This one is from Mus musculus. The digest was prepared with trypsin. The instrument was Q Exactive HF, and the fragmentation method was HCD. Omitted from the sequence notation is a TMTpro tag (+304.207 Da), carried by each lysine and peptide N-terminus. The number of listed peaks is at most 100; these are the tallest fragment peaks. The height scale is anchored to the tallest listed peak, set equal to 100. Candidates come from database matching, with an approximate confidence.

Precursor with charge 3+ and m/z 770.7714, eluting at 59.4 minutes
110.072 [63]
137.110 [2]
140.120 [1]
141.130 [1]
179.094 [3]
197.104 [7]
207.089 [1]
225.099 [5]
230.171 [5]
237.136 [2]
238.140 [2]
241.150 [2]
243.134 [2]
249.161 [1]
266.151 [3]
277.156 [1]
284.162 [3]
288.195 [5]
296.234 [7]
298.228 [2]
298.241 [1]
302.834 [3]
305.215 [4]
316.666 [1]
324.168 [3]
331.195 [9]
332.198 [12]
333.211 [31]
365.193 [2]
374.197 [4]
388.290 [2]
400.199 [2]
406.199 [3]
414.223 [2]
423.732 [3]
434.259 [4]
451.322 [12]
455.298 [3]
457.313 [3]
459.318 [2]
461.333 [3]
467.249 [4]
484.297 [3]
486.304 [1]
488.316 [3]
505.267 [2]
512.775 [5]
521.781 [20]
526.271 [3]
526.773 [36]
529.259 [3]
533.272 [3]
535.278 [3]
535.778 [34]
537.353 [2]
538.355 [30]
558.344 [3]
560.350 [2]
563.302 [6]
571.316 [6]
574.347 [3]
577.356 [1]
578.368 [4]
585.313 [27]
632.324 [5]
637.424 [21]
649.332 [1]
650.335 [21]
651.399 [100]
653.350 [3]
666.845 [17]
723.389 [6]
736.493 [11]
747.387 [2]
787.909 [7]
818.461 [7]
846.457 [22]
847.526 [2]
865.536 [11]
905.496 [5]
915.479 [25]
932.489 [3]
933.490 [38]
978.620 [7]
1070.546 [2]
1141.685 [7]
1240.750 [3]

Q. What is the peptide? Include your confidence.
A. {"EESPVSHVYLEVVSK": "firm, 99%"}

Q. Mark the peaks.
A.
mz,ion
110.072,H immonium
197.104,int. SH-CO
207.089,int. SH-H2O
225.099,int. SH
237.136,int. HV
243.134,int. LE
249.161,int. YL-CO
266.151,int. SPV-H2O
277.156,int. YL
284.162,int. SPV
305.215,whole tag
324.168,int. VSH
400.199,int. HVY
406.199,int. YLE
434.259,b1
451.322,y1
505.267,int. VYLE
526.773,b7-H2O^2
535.778,b7^2
538.355,y2
563.302,b2
585.313,b8^2
632.324,b3-H2O
637.424,y3
650.335,b3
666.845,b9^2
723.389,b10^2
736.493,y4
747.387,b4
787.909,b11^2
818.461,a5
846.457,b5
847.526,y5-H2O
865.536,y5
905.496,a6
915.479,b6-H2O
933.490,b6
978.620,y6
1070.546,b7
1141.685,y7
1240.750,y8